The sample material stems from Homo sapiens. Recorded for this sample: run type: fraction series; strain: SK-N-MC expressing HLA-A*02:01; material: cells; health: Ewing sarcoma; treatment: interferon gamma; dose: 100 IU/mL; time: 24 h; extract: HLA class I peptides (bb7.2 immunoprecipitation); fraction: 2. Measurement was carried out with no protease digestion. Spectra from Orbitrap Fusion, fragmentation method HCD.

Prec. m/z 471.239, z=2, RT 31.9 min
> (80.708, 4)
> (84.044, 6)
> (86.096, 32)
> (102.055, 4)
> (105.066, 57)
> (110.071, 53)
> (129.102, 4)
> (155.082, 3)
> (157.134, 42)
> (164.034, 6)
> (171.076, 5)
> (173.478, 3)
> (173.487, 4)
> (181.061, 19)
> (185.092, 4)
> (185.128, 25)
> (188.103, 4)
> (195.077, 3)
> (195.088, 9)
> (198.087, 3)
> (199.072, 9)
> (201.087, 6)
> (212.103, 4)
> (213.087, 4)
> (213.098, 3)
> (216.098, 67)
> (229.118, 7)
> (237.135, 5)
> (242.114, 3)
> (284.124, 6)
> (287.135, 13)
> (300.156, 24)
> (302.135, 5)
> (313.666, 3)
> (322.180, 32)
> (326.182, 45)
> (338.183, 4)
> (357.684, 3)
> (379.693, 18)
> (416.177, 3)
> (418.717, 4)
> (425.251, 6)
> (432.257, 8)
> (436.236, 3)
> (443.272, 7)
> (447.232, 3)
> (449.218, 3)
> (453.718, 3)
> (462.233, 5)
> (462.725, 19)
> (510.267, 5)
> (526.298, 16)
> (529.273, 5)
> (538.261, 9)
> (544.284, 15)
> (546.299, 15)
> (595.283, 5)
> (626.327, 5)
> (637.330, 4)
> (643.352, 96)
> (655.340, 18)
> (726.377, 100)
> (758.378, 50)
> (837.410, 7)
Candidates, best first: {"SQAETVHGL": 0.99}
Modified residues: none
Elemental formula: C39H64N12O15
Share of listed intensity explained: 47%
Backbone bonds with an ion: 5 of 8
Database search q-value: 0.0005
Protein match: Coiled-coil domain-containing protein 14 (CCDC14, Q49A88)
Protein positions: 100-108
Organism: Homo sapiens
Neutral mass: 940.463 Da
Residues whose order the peaks leave open: S1-Q2, H7-L9
Peak annotations: 326.182 -> y3 | 425.251 -> y4 | 526.298 -> y5 | 655.340 -> y6 | 726.377 -> y7 | 216.098 -> b2 | 287.135 -> b3 | 416.177 -> b4 | 637.330 -> y6-H2O | 837.410 -> y8-NH3 | 418.717 -> y8-H2O++ | 198.087 -> b2-H2O | 199.072 -> b2-NH3 | 188.103 -> a2 | 462.233 -> p-H2O++ | 462.725 -> p-NH3++ | 195.088 -> internal HG | 201.087 -> internal AE | 237.135 -> internal VH | 284.124 -> internal AET-H2O | 302.135 -> internal AET | 338.183 -> internal TVH | 84.044 -> imm E-H2O | 86.096 -> imm L/I | 102.055 -> imm E | 110.071 -> imm H